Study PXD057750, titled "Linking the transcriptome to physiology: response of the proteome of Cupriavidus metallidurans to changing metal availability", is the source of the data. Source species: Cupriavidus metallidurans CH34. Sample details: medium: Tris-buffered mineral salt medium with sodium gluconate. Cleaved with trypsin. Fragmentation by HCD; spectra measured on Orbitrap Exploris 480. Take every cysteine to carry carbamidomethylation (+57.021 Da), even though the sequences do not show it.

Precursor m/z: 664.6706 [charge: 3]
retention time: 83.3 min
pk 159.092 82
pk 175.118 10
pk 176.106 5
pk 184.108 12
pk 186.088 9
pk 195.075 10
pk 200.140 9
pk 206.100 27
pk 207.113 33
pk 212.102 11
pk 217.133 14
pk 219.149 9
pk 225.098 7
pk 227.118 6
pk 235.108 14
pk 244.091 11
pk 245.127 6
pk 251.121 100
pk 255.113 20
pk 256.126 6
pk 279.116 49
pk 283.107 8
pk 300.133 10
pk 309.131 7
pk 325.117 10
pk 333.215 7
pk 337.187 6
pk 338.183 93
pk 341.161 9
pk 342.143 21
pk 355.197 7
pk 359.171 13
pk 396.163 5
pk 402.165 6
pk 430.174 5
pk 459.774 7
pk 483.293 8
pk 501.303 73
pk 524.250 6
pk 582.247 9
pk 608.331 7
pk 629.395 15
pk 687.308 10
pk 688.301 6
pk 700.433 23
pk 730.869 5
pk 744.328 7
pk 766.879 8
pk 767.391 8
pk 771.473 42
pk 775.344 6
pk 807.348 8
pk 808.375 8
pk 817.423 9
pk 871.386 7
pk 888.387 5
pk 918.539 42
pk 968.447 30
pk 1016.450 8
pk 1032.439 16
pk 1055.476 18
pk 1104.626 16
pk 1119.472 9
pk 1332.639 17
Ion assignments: immonium W at 159.092, y5 at 501.303, y9 at 918.539, y8 at 771.473, y7 at 700.433, b3-NH3 at 342.143, y10 at 1104.626, y6 at 629.395, b3 at 359.171, a2 at 184.108, b2 at 212.102, b2-NH3 at 195.075, y15++ at 817.423, b3-H2O at 341.161, y5-H2O at 483.293, y3 at 333.215, y9++ at 459.774, PASV internal at 355.197, y11-NH3++ at 608.331, TGQD internal at 402.165, DQW internal at 430.174, b8 at 888.387
Assignment: NPFTGQDQWFAAKPASVK
How sure: confident
PTMs: none | Monoisotopic mass: 1990.9901 Da | Explained intensity: 39% | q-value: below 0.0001 | Measured neutral mass: 1990.990 Da | Order taken from the database: N1-P2, T4-Q8, P14-A15, S16-K18
Probably co-isolated: MFVWGNHSPTM[Oxidation]YADYR (3+), giving y1 at 175.118, b2 at 279.116, y2 at 338.183, y4 at 524.250, y5 at 687.308, y8 at 1032.439, y9 at 1119.472